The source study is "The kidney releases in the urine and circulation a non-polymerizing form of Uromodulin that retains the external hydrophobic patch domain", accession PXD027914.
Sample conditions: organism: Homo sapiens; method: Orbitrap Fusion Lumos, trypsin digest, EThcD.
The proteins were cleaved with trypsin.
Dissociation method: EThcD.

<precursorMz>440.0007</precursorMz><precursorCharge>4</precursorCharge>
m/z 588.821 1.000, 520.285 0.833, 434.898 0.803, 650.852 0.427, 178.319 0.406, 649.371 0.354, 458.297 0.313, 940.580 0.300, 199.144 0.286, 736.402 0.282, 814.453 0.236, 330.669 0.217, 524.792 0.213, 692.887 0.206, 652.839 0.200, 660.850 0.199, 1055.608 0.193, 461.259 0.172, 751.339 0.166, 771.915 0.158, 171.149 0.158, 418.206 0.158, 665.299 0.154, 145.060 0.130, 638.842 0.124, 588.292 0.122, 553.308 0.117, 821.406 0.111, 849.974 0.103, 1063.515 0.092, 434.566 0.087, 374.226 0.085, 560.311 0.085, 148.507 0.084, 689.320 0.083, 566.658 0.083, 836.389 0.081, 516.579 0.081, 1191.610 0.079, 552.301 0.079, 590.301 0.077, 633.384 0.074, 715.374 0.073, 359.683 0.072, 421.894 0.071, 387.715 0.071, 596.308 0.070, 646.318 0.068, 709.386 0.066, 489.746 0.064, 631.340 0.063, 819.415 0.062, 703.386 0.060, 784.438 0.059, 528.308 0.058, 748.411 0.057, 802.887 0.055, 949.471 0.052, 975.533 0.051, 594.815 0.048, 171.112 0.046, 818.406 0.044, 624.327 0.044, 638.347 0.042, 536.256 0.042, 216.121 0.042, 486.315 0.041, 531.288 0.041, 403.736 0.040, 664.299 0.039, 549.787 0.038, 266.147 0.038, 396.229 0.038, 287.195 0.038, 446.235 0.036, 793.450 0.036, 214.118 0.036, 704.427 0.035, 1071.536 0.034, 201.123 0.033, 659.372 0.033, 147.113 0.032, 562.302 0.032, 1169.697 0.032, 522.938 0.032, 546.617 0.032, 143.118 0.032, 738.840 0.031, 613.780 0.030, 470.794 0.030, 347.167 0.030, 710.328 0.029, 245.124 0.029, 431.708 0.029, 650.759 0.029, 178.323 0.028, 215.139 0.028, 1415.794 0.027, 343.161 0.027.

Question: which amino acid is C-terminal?
The residue is lysine (K).

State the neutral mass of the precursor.
M = (m/z − 1.00728) × 4 = 1755.974 Da.

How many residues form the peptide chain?
Residues: 16.

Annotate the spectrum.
{"147.11": "y1", "489.75": "y9++", "594.82": "y11++", "520.29": "y14+++", "553.31": "y15+++", "287.20": "z2", "374.23": "z3", "461.26": "z4", "590.30": "z5", "703.39": "z6", "818.41": "z7", "650.85": "z12++", "715.37": "z13++", "771.92": "z14++", "199.14": "b2", "458.30": "c4", "940.58": "c9", "470.79": "c9++", "1055.61": "c10", "528.31": "c10++", "649.37": "c12++", "692.89": "c13++", "736.40": "c14++", "814.45": "c15++", "819.42": "z7+H", "171.15": "a2"}

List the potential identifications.
VVLEKPIGSDLESSRK
Assignment confidence: secure, 99%

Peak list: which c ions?
c4, c9, c10, c12, c13, c14 and c15.